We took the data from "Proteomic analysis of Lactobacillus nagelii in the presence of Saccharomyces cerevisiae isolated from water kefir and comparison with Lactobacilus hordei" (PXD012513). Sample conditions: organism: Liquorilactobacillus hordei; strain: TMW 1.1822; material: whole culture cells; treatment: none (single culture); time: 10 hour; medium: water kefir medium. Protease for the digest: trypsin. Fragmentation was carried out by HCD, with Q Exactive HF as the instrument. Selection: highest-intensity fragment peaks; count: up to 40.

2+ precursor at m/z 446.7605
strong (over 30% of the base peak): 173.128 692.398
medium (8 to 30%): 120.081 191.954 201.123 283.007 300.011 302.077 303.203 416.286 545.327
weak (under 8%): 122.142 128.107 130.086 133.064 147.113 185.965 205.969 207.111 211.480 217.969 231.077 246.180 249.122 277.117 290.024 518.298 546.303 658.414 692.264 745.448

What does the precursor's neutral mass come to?
891.506 Da, calculated as (m/z − 1.00728) × 2.

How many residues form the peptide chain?
Length: 8 residues.

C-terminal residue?
Lysine, written K.

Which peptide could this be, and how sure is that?
SLFELGVK (prob. 99%)

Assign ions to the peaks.
- imm F, 120.081
- y(1)-NH3+, 130.086
- y(1)+, 147.113
- a(2)+, 173.128
- b(2)+, 201.123
- y(2)+, 246.180
- internal FE-CO, 249.122
- internal FE, 277.117
- y(3)+, 303.203
- y(4)+, 416.286
- y(5)+, 545.327
- y(6)+, 692.398

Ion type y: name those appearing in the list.
y1, y2, y3, y4, y5 and y6.